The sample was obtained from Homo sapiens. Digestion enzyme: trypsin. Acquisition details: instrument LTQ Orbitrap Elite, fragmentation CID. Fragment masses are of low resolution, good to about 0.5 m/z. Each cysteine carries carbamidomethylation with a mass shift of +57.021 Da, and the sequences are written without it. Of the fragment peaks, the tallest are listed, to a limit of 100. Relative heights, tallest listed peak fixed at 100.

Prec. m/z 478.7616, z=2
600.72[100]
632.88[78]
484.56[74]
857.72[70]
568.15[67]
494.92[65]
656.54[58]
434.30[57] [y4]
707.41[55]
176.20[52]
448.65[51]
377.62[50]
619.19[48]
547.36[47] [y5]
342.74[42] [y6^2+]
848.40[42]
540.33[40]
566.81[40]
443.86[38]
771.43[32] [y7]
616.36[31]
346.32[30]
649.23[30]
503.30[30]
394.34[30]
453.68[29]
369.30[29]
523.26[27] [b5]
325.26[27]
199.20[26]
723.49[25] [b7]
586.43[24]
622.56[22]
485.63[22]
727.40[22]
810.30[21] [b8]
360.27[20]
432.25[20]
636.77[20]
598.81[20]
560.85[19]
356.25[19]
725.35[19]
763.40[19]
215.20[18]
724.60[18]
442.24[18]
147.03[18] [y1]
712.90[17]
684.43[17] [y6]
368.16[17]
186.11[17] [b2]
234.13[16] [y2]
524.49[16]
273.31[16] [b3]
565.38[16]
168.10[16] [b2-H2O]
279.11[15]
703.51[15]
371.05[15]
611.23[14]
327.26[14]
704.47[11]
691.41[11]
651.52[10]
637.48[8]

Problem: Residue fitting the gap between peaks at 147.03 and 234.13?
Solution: The gap is 87.10, which matches serine (S), residue mass 87.03.

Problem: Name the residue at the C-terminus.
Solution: K, lysine.

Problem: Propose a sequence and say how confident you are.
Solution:
  GQSHISLSK [99%]

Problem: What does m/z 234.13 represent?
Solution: The ion at m/z 234.13 is y2, corresponding to the last 2 residues (SK), charge 1+.

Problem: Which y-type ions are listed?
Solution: y1, y2, y4, y5, y6 and y7.

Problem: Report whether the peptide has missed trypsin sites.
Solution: The peptide contains none.

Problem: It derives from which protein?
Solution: Complement C4-A (C4A, P0C0L4), residues 308 to 316 (other genes whose proteins hold it: 1).